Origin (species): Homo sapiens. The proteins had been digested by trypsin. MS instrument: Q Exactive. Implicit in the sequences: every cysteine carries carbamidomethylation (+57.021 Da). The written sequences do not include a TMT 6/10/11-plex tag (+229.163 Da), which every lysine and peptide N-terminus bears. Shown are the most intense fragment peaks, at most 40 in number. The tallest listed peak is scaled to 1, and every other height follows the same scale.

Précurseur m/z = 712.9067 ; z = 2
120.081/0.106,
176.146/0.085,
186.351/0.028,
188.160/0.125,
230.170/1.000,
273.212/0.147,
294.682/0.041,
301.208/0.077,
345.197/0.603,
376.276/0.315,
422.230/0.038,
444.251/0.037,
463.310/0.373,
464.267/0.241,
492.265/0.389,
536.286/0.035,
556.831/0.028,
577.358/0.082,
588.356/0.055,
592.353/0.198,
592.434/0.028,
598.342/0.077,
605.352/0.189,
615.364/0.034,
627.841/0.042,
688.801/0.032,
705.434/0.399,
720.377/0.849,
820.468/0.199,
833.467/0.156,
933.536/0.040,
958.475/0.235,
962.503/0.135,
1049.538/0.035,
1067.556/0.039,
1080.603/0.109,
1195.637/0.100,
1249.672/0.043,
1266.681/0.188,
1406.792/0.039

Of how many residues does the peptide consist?
A total of 8 residues.

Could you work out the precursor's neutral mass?
It is 1423.799 Da, since (m/z − 1.00728) × 2 gives that value.

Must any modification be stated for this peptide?
None.

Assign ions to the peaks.
* 120.081 = imm. F
* 230.170 = whole tag
* 345.197 = b1
* 376.276 = y1
* 463.310 = y2
* 464.267 = a2
* 492.265 = b2
* 577.358 = a3
* 592.353 = y3
* 605.352 = b3
* 705.434 = y4
* 720.377 = b4
* 820.468 = y5
* 833.467 = b5
* 933.536 = y6
* 962.503 = b6
* 1049.538 = b7
* 1080.603 = y7

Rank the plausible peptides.
* DFIDIESK - secure